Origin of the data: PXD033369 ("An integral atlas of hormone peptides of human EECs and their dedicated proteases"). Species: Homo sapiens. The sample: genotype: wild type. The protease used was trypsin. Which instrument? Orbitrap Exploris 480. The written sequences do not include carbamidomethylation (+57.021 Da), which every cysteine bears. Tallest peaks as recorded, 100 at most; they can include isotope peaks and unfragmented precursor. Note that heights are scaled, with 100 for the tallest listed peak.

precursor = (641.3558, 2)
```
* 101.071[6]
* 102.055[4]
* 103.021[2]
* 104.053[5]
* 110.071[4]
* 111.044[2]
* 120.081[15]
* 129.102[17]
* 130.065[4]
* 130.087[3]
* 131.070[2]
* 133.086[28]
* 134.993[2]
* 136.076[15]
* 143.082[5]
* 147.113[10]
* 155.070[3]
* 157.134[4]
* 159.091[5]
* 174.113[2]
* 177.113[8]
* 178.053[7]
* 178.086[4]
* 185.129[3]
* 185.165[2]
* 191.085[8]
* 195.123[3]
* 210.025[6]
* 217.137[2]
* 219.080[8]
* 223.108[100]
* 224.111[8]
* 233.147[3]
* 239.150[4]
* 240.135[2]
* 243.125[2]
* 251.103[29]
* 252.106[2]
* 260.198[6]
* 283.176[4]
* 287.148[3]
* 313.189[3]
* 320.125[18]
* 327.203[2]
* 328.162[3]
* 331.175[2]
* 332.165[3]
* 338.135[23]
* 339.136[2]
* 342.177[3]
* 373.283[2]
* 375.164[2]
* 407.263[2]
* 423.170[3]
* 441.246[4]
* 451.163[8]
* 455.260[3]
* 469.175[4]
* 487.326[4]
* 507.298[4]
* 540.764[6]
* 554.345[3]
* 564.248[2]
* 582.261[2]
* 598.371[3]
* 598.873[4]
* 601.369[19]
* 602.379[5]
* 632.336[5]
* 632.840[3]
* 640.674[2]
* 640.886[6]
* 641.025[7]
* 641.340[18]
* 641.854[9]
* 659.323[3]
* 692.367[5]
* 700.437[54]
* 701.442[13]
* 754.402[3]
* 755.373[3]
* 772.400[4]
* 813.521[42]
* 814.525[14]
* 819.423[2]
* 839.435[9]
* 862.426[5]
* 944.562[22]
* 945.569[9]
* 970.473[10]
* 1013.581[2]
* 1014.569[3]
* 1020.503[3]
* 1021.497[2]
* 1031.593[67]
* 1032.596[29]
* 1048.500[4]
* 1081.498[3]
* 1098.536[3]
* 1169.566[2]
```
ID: SYSMIVNNLLK
Chance of being right: 0.90
Formula: C57H96N14O17S
Error: +13.4 ppm
Intensity explained: 67%
Species: Homo sapiens
Explained peaks: y1 +K (147.113), y2 +L (260.198), y3 +L (373.283), y4 +N (487.326), y5 +N (601.369), y6 +V (700.437), y7 +I (813.521), y7^2+ (407.263), y8 +M (944.562), y9 +S (1031.593), b2 +SY (251.103), b3 +S (338.135), b4 +M (469.175), b5 +I (582.261), y1-H2O (129.102), y1-NH3 (130.087), y9-H2O (1013.581), y9-NH3 (1014.569), y9-H2O^2+ (507.298), b3-H2O (320.125), b4-H2O (451.163), b5-H2O (564.248), a2 (223.108), int SM-CO (191.085), int SM (219.080), int IVN (327.203), int VNN (328.162), int SMI (332.165), int NNL (342.177), int IVNN (441.246), int NNLL (455.260), imm. M (104.053), imm. Y (136.076), a2 iso1 (224.111), b2 iso1 (252.106), b3 iso1 (339.136), y6 iso1 (701.442), y7 iso1 (814.525), y8 iso1 (945.569), y9 iso1 (1032.596)